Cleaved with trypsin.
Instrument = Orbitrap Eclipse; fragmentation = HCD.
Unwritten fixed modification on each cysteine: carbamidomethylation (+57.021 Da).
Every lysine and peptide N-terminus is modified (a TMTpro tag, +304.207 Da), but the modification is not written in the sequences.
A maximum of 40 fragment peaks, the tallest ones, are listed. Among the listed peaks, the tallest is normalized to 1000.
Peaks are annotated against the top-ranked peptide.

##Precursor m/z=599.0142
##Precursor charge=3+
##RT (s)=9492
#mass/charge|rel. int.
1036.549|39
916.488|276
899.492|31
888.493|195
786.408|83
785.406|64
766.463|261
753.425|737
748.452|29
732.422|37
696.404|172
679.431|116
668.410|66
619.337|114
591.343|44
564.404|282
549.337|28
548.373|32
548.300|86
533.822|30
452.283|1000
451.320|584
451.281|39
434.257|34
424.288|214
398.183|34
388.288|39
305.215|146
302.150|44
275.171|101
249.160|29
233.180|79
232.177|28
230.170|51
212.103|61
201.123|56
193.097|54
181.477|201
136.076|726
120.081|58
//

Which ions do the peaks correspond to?
- 451.320: y1 +K
- 564.404: y2 +L
- 679.431: y3 +D
- 766.463: y4 +S
- 452.283: b1 +F
- 549.337: b2 +P
- 696.404: b3 +F
- 753.425: b4 +G
- 916.488: b5 +Y
- 748.452: y4-H2O
- 424.288: a1
- 668.410: a3
- 888.493: a5
- 201.123: internal IS
- 302.150: internal PFG
- 120.081: immonium F
- 136.076: immonium Y
- 305.215: whole tag

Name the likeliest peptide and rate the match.
FPFGYISDLK, 0.99

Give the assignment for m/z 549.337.
Assignment for m/z 549.337: b2, i.e. the first 2 residues (FP), charge 1+.

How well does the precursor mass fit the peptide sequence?
Computed m/z 599.0144, giving -0.3 ppm error.

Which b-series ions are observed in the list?
b1, b2, b3, b4 and b5.

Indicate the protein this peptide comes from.
Leukocyte elastase inhibitor A (Serpinb1a, Q9D154, Mus musculus), residues 204 to 213; number of other genes with the same peptide: 1.